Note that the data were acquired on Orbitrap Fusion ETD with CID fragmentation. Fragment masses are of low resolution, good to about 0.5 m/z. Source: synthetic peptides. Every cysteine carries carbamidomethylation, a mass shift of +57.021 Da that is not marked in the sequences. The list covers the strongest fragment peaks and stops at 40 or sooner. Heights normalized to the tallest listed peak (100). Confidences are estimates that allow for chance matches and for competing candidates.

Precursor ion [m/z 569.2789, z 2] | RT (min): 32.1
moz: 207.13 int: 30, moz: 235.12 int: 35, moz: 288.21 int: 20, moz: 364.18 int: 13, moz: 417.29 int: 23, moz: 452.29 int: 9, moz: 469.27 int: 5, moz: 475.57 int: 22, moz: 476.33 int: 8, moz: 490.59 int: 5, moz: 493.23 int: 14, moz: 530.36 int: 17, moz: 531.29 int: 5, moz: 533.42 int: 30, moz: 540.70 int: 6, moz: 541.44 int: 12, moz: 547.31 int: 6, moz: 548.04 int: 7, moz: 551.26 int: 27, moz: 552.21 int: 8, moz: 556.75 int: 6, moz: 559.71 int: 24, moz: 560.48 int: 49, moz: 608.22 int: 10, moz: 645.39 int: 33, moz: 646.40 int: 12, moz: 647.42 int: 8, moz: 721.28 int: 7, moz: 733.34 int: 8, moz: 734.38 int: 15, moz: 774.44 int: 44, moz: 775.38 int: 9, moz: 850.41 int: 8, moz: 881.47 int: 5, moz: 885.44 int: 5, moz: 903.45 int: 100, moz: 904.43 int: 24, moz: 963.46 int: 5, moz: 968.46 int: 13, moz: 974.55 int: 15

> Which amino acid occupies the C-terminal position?
Arginine, written R.

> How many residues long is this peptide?
A total of 9 residues.

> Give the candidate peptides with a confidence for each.
YAEEDLELR (prob. 99%)

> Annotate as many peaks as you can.
y7 903.45 | p-H2O++ 560.48 | y6 774.44 | b2 235.12 | y5 645.39 | a2 207.13 | y7 isotope 904.43 | y3 417.29 | y2 288.21 | y4 530.36 | y8 974.55 | b4 493.23 | b3 364.18 | y5 isotope 646.40 | b5 608.22 | y6 isotope 775.38 | y7++ 452.29 | b7 850.41 | b6 721.28 | y4 isotope 531.29 | b8 963.46 | y7-H2O 885.44

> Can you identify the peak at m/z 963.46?
The peak at m/z 963.46 comes from b8, that is, the first 8 residues (YAEEDLEL), charge 1+.

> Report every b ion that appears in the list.
b2, b3, b4, b5, b6, b7 and b8.

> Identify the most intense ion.
Peak at m/z 903.45, assigned y7: the last 7 residues (EEDLELR), charge 1+.